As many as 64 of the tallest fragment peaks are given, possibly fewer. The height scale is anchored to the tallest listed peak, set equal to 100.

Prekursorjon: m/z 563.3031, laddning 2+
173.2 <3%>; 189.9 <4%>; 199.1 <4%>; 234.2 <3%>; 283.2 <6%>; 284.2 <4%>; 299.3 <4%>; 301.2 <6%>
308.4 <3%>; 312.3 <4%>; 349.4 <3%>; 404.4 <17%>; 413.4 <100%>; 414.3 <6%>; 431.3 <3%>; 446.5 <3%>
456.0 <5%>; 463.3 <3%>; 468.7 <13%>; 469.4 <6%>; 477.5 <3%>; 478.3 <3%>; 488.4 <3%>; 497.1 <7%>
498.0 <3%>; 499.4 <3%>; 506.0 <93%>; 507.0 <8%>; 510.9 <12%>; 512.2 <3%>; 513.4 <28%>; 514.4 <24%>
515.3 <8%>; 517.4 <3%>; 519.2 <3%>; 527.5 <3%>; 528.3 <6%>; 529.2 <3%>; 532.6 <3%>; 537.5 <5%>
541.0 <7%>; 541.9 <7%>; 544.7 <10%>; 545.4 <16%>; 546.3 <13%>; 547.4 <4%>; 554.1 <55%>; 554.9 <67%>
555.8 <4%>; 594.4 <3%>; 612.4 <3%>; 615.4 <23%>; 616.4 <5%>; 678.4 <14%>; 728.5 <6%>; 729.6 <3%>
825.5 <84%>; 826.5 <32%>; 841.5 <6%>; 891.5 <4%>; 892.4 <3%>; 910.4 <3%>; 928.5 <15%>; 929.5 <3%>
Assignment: DGQPLTPNKR (99%)
Mods: none
Mass error: -1.9 ppm
Residues whose order the peaks leave open: P7-R10
Identified fragments:
* 615.4 = y5
* 728.5 = y6
* 825.5 = y7
* 413.4 = y7++
* 506.0 = y9++
* 173.2 = b2
* 301.2 = b3
* 612.4 = b6
* 404.4 = y7-H2O++
* 283.2 = b3-H2O
* 594.4 = b6-H2O
* 554.1 = precursor-H2O++
* 616.4 = y5 isotope
* 729.6 = y6 isotope
* 826.5 = y7 isotope

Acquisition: Sample from Magallana gigas. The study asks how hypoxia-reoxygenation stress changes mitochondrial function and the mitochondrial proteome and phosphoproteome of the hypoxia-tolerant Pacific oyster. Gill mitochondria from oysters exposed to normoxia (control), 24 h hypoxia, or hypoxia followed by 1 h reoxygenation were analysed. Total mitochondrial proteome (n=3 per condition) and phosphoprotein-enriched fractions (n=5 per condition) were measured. Conditions of this sample: material: gill mitochondria; extract: phosphoprotein-enriched mitochondrial proteins. Digestion was done with trypsin. The fragment scans are low resolution (about ±0.5 m/z).